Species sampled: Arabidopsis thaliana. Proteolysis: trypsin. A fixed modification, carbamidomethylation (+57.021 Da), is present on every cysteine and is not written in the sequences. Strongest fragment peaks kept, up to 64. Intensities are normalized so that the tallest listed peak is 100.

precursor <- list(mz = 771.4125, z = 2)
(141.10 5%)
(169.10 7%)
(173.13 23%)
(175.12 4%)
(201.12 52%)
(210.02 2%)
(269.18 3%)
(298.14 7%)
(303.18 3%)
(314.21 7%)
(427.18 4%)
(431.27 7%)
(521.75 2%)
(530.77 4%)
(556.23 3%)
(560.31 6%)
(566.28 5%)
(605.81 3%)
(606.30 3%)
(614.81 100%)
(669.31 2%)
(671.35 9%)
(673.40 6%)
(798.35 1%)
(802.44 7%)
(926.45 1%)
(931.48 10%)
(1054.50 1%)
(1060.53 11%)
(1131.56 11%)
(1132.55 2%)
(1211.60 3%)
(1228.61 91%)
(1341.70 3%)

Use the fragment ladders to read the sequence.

The precursor ion at m/z 771.4125 carries charge 2+, so its neutral mass is 1540.810 Da.

y series, read from the C-terminus, starting from water plus a proton (19.018):
y1 175.12: +156.10 = R
y2 303.18: +128.06 = Q
y3 431.27: +128.09 = K
y4 560.31: +129.04 = E
y5 673.40: +113.09 = L/I
y6 802.44: +129.04 = E
y7 931.48: +129.04 = E
y8 1060.53: +129.05 = E
y9 1131.56: +71.03 = A
y10 1228.61: +97.05 = P
y11 1341.70: +113.09 = L/I
From the final y ion to the full peptide (MH+): 200.12 = a gap that could be L/I + S, or T + V

Series: b; read from: N-terminus; start: a proton (1.007):
b2 201.12: +200.11 = a gap that could be L/I + S, or T + V
b3 314.21: +113.09 = L/I

These singly charged ions give only part of the sequence: <gap 200.11>LPAEEELEKQR. Read L as L or I.

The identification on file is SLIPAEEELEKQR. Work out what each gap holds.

200.11 = SL (calculated 200.116)
Total: 1540.810 Da calculated, 1540.810 Da from the precursor.

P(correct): 99%
Identified fragments: {"y10^2+": 614.81, "y10": 1228.61, "b2": 201.12, "a2": 173.13, "y8": 1060.53, "y9": 1131.56, "y7": 931.48, "y11^2+": 671.35, "int. PAE": 298.14, "int. PA": 169.10, "y3": 431.27, "y6": 802.44, "b3": 314.21, "y5": 673.40, "y4": 560.31, "y9^2+": 566.28, "int. PA-28": 141.10, "y8^2+": 530.77, "int. PAEE": 427.18, "y1": 175.12, "y10-17^2+": 606.30, "y2": 303.18, "y10-18^2+": 605.81, "int. PAEEE": 556.23, "y11": 1341.70, "int. PAEEEL": 669.31}